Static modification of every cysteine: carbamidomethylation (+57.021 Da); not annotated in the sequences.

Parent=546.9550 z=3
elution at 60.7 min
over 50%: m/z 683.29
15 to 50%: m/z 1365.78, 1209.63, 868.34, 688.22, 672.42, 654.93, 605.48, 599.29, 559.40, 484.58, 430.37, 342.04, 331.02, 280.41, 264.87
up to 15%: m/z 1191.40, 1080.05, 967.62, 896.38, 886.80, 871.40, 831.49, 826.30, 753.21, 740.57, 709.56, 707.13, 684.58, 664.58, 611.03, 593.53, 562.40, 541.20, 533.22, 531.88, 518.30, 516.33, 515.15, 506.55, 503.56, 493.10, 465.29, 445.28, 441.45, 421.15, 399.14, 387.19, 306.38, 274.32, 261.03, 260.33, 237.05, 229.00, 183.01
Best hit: TYFAGAAADVLEVGVR
ID confidence: high
Modifications: none
Molecular formula: C74H115N19O23
Calculated mass: 1637.8413 Da
Measured neutral mass: 1637.843 Da
Stretches of unproven order: T1-Y2, F3-A6, V15-R16
Annotation:
* 274.32 = y2
* 331.02 = y3
* 430.37 = y4
* 559.40 = y5
* 280.41 = y5^2
* 672.42 = y6
* 515.15 = y10^2
* 688.22 = y14^2
* 342.04 = b7^2
* 753.21 = b8
* 868.34 = b9
* 967.62 = b10
* 484.58 = b10^2
* 1209.63 = b12
* 605.48 = b12^2
* 654.93 = b13^2
* 1365.78 = b14
* 683.29 = b14^2
* 465.29 = b4-18
* 531.88 = b11-18^2
* 237.05 = a2

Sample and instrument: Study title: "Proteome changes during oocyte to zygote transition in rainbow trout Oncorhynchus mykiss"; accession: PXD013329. The biological source of the sample is Oncorhynchus mykiss. Experimental condition: material: egg; extract: 1% SDS lysate, in-gel trypsin digest. Digestion: trypsin. These are CID spectra acquired on LTQ Orbitrap Elite. Expect fragment mass errors of up to 0.5 m/z.